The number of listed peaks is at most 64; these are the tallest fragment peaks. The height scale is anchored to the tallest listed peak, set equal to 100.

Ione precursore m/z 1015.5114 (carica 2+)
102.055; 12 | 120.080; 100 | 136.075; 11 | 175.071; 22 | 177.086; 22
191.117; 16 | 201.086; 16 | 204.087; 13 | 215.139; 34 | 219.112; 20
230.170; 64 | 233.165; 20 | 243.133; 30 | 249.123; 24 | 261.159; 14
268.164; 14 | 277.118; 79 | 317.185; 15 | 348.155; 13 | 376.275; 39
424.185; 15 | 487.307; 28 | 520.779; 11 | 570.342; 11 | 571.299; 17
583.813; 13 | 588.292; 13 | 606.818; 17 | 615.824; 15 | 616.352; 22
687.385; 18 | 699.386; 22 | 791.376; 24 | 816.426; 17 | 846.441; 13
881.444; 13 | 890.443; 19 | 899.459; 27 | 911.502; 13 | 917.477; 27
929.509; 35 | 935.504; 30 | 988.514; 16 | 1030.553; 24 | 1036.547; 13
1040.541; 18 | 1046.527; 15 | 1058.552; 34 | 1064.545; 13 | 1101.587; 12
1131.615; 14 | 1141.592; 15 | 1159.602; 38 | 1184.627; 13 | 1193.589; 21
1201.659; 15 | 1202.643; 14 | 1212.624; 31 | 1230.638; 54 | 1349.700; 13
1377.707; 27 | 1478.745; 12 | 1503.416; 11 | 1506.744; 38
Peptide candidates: {"ELAEEK(tmt)ETAFEFLSSA": 0.99}
PTMs: a TMT 6/10/11-plex tag on K6
Chemical formula: C88[13C]4H141N18[15N]O32
Calculated monoisotopic mass: 2029.0095 Da
Mass error: -0.6 ppm
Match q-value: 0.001
Taxon: Felis catus
Measured neutral mass: 2029.008 Da
Identified fragments: {"y2": 177.086, "b2": 243.133, "b6": 929.509, "b7": 1058.552, "b8": 1159.602, "b9": 1230.638, "b9++": 615.824, "b10": 1377.707, "b11": 1506.744, "b6-H2O": 911.502, "b7-H2O": 1040.541, "b8-H2O": 1141.592, "b8-H2O++": 571.299, "b9-H2O": 1212.624, "b9-H2O++": 606.818, "a1": 102.055, "a2": 215.139, "a7": 1030.553, "a9": 1202.643, "a11": 1478.745, "int(AFE)": 348.155, "int(FEF)": 424.185, "int(EEK(tmt))": 616.352, "int(AEEK(tmt))": 687.385, "F immonium": 120.080, "whole tag": 230.170}

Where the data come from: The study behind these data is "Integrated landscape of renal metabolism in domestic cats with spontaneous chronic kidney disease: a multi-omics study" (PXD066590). Sample source (organism): Felis catus. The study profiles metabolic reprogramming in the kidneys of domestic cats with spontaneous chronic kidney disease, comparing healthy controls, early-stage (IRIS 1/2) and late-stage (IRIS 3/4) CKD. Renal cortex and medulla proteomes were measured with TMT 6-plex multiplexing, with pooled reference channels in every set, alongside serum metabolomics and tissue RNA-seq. Conditions of this sample: material: kidney cortex. Enzyme used for proteolysis: trypsin. Instrument used: Orbitrap Fusion Lumos.